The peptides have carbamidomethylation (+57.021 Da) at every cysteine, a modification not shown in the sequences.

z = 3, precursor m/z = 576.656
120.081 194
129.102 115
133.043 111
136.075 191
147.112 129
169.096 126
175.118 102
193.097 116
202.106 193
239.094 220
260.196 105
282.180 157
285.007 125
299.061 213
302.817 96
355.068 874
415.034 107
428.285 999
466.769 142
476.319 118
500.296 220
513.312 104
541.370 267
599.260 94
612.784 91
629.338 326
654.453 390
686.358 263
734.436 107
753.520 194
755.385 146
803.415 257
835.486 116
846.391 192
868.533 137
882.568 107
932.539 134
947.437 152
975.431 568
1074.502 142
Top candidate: (+26.02)-RFGLEGCEVLIPALK (confidence 75%)
Precursor neutral mass: 1726.946 Da
Interpreted peaks: 120.081 (Imm-F) | 129.102 (y1-H2O) | 133.043 (Imm-C(cam)) | 147.112 (y1) | 169.096 (int. PA) | 260.196 (y2) | 282.180 (int. IPA) | 428.285 (y4) | 500.296 (b4) | 541.370 (y5) | 629.338 (b5) | 654.453 (y6) | 686.358 (b6) | 753.520 (y7) | 846.391 (b7) | 882.568 (y8) | 947.437 (a8) | 975.431 (b8) | 1074.502 (b9)

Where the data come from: Origin (species): Mus musculus. Experimental condition: strain: C57BL/6; material: jejunum enterocytes. Peptides were generated by digestion with trypsin. Fragmented by HCD.